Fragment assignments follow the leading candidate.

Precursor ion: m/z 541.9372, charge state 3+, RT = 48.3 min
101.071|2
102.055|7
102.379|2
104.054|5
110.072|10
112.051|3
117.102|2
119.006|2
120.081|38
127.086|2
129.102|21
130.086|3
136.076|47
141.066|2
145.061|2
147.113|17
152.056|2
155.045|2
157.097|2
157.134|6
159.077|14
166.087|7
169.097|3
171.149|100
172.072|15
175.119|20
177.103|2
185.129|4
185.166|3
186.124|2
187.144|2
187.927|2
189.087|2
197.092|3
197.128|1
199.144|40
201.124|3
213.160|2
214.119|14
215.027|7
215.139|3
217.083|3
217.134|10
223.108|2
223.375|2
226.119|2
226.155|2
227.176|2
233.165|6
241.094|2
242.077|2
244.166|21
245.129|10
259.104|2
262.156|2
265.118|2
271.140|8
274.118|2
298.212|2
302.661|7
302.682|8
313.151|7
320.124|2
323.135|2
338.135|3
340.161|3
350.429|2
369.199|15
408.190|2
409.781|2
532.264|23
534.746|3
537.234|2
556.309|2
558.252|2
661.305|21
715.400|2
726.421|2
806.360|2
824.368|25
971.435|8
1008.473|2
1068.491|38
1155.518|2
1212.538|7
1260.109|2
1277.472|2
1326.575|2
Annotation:
102.055 imm. E
110.072 imm. H
120.081 imm. F
136.076 imm. Y
145.061 internal GS
171.149 a2
172.072 internal NG
175.119 y1
186.124 internal VN-CO
199.144 b2
214.119 internal VN
217.134 internal PF-CO
241.094 internal NGS-H2O
245.129 internal PF
259.104 internal NGS
271.140 internal VNG
298.212 b3
369.199 y3
408.190 internal PFY
532.264 y4
534.746 y8²⁺
537.234 internal PFYE
556.309 b6
661.305 y5
806.360 y6-H2O
824.368 y6
971.435 y7
1068.491 y8
1155.518 y9
1212.538 y10
1326.575 y11
Putative IDs: {"VVVNGSPFYEYGHR": "99%"}
Precursor mass error: +3.5 ppm
Share of listed intensity explained: 68%
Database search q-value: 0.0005
Order taken from the database: G12-H13

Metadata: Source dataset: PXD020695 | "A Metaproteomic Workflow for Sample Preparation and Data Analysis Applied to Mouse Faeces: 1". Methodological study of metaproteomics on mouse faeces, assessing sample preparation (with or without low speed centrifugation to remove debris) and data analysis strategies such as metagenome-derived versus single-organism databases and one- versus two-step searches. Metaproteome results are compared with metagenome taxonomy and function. Digestion was done with trypsin. The instrument was Q Exactive HF, and the fragmentation method was HCD.